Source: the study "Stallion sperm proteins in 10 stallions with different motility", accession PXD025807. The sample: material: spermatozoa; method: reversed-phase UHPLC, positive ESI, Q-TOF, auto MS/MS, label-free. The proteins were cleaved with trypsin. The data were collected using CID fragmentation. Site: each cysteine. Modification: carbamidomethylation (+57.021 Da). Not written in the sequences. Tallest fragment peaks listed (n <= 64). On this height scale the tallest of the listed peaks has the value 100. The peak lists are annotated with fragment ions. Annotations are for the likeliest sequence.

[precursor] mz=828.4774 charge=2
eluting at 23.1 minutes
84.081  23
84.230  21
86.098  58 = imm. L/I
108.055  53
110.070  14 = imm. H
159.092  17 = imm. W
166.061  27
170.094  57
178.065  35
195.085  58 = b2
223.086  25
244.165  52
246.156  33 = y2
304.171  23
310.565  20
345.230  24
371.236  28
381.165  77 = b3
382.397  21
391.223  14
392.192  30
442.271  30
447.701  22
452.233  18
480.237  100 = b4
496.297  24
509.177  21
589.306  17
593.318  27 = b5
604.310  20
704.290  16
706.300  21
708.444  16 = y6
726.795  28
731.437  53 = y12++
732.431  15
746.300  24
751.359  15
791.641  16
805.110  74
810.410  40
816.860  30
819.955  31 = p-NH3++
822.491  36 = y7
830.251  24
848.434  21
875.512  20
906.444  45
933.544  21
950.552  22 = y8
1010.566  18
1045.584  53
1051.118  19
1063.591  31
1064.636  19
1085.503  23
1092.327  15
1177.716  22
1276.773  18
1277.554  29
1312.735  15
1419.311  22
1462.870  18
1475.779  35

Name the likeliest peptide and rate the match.
GHWVILQNIHLVAR (0.99)

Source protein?
Dynein axonemal heavy chain 17 (DNAH17, A0A9L0RG33), residues 3919 to 3932.

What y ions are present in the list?
y2, y6, y7, y8 and y12.

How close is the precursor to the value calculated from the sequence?
The calculated value is m/z 828.4783, and the resulting error is -1.0 ppm.